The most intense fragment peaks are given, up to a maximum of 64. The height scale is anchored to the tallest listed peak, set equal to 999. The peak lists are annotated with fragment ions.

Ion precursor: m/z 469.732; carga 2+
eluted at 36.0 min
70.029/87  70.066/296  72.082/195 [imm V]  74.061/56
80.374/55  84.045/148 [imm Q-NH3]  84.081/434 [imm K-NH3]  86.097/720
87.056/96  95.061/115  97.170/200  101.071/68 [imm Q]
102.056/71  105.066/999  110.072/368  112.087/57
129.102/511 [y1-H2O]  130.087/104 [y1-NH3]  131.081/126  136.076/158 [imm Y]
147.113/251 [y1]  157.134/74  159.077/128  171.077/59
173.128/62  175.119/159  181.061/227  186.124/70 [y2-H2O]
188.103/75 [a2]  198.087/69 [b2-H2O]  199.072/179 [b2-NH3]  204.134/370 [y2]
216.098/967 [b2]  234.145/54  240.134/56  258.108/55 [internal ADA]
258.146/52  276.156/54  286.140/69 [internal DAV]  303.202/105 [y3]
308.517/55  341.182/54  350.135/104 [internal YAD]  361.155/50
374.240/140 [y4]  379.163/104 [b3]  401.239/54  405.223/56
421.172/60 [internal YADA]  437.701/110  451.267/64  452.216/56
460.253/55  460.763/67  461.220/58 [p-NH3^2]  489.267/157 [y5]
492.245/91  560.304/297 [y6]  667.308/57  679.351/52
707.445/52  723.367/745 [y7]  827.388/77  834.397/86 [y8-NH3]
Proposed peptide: SQYADAVGK
Certainty: confident
Modifications: none | Chemical formula: C40H63N11O15 | Calculated monoisotopic mass: 937.4505 Da | Explained intensity: 52% | Protein match: LD20667p (Zir, Q9VPI9) | Protein positions: 1385-1393

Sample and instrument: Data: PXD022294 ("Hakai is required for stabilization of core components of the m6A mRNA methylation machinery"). Sample from Drosophila melanogaster. The study asks how the E3 ubiquitin ligase Hakai contributes to the m6A mRNA methyltransferase complex in Drosophila S2R+ cells. Proteome analyses compared Hakai-depleted cells with lacZ dsRNA control cells using SILAC forward and reverse label swaps, and label-free proteomes were acquired for control knockdowns. Conditions of this sample: strain: S2R+; material: cells; genotype: control knockdown (lacZ dsRNA). For digestion, trypsin was used. The instrument was Q Exactive Plus, and the fragmentation method was HCD.